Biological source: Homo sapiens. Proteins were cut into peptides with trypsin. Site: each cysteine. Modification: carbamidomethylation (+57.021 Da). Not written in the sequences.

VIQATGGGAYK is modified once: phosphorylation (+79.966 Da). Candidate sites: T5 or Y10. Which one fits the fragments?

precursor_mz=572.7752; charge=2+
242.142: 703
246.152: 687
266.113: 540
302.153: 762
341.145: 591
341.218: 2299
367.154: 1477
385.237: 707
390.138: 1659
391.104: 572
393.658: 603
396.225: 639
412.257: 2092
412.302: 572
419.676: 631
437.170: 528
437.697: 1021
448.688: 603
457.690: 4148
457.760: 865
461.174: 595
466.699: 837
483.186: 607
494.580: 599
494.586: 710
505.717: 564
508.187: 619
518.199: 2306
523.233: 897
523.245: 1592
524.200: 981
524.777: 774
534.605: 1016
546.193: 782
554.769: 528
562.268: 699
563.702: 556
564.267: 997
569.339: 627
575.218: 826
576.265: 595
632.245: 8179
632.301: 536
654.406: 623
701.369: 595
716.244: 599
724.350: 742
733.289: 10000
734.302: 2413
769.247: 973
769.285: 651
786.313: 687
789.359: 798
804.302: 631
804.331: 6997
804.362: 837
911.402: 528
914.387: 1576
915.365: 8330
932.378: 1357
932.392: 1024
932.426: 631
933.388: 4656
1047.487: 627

VIQATGGGAY[+79.9663]K, modified at Y10. Checked against y2+ at 390.138, y4+ at 518.199 and y6+ at 632.245: Y10 fits, no fit for T5.

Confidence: 99%
Peak annotations: 341.218 b3+, 367.154 y7++, 390.138 y2+, 393.658 y8-H2O++, 412.257 b4+, 457.690 y9-H2O++, 461.174 y3+, 466.699 y9++, 518.199 y4+, 523.245 y10++, 564.267 prec-NH3++, 575.218 y5+, 632.245 y6+, 733.289 y7+, 786.313 y8-H2O+, 804.331 y8+, 914.387 y9-H2O+, 915.365 y9-NH3+, 932.392 y9+